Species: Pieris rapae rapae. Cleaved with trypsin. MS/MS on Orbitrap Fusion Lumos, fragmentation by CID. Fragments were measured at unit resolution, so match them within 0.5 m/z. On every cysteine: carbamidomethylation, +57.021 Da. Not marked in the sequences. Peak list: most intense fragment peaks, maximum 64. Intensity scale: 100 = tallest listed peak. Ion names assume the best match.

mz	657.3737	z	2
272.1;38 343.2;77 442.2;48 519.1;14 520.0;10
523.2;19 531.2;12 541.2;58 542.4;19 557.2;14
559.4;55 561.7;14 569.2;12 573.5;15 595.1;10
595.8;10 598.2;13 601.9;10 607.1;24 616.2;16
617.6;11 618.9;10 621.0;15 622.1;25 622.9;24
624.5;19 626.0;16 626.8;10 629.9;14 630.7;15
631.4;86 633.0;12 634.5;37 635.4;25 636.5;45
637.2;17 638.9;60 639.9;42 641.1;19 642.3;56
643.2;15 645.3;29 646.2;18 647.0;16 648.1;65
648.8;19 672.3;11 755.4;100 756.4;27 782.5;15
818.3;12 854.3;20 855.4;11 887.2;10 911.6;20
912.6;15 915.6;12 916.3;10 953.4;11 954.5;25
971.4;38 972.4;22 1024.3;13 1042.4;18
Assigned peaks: 272.1: y(2), 343.2: y(3), 442.2: y(4), 541.2: y(5), 642.3: y(6), 755.4: y(7), 911.6: y(9), 559.4: b(6), 672.3: b(7), 971.4: b(10), 1042.4: b(11), 523.2: y(5)-H2O, 953.4: b(10)-H2O, 854.3: b(9)-H2O or y(8), 648.1: parent-H2O++, 542.4: y(5) 13C, 643.2: y(6) 13C, 756.4: y(7) 13C, 912.6: y(9) 13C, 972.4: b(10) 13C
Rank 1: LSSDGVLTVVAPR (99%)
Modified residues: none; Elemental formula: C57H100N16O19; Mass error: -1.7 ppm; Matched intensity: 46%; Backbone bonds with an ion: 7 of 12; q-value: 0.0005